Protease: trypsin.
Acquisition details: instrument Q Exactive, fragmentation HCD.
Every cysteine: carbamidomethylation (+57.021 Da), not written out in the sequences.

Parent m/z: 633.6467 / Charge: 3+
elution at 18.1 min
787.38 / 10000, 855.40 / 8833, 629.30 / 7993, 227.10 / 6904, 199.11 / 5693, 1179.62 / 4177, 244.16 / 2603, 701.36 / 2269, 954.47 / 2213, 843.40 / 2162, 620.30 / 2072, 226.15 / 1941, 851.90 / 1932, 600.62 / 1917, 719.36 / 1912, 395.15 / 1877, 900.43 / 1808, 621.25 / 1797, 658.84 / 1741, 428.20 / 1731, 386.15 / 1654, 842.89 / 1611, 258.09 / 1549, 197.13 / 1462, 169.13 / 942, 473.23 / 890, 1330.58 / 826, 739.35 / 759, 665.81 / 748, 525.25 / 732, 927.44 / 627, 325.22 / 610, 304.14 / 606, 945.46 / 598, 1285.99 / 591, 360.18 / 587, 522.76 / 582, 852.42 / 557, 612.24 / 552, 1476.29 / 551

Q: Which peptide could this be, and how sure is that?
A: VPEPCHPKVPEPCQPK - 99%

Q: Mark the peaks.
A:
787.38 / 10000 y13^2, 855.40 / 8833 y7, 629.30 / 7993 y5, 227.10 / 6904 internal PE, 199.11 / 5693 internal PE-CO, 1179.62 / 4177 y10, 244.16 / 2603 y2, 701.36 / 2269 n/a, 954.47 / 2213 y8, 843.40 / 2162 y14-NH3^2, 620.30 / 2072 internal PCHPK, 226.15 / 1941 y2-H2O, 851.90 / 1932 y14^2, 600.62 / 1917 y15^3, 719.36 / 1912 internal PCHPKV, 395.15 / 1877 internal PCH, 900.43 / 1808 y15^2, 621.25 / 1797 n/a, 658.84 / 1741 y11^2, 428.20 / 1731 y7^2, 386.15 / 1654 internal PCQ, 842.89 / 1611 y14-H2O^2, 258.09 / 1549 internal PC, 197.13 / 1462 b2, 169.13 / 942 a2, 473.23 / 890 b8^2, 1330.58 / 826 n/a, 739.35 / 759 n/a, 665.81 / 748 n/a, 525.25 / 732 y13^3, 927.44 / 627 b8-H2O, 325.22 / 610 internal PKV, 304.14 / 606 n/a, 945.46 / 598 b8, 1285.99 / 591 n/a, 360.18 / 587 n/a, 522.76 / 582 b9^2, 852.42 / 557 n/a, 612.24 / 552 internal PEPCQ, 1476.29 / 551 n/a